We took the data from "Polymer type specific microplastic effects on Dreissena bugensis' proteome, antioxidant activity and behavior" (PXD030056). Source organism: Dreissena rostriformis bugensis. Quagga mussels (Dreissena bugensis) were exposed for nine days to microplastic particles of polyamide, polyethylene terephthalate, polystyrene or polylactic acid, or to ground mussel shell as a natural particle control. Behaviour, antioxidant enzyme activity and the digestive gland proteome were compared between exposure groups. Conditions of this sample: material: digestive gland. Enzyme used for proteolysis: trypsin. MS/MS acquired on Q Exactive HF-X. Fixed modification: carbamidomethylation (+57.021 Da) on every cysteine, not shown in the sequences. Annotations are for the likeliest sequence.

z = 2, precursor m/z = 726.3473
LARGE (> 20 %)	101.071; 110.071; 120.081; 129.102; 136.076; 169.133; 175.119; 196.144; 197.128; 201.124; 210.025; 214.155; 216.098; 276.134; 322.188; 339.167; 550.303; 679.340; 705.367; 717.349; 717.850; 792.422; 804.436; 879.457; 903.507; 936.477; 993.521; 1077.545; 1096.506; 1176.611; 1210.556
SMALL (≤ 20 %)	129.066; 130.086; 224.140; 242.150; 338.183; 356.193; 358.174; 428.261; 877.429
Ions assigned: 175.12 [y1+], 322.19 [y2+], 550.30 [y4+], 679.34 [y5+], 792.42 [y6+], 879.46 [y7+], 936.48 [y8+], 1096.51 [y9+], 1210.56 [y10+], 242.15 [b2+], 356.19 [b3+], 224.14 [b2-H2O+], 338.18 [b3-H2O+], 339.17 [b3-NH3+], 101.07 [a1+], 214.16 [a2+], 717.35 [precursor-H2O++], 201.12 [SI internal], 120.08 [imm(F)], 717.85 [precursor-H2O++ 13C]
Possible sequences:
1) QINCGSIEEVFR, probability 0.99
PTMs: only the fixed ones
Calculated monoisotopic mass: 1450.6875 Da
Precursor mass error: -5.1 ppm
Intensity explained: 59%
Cleavages seen: 9 of 11
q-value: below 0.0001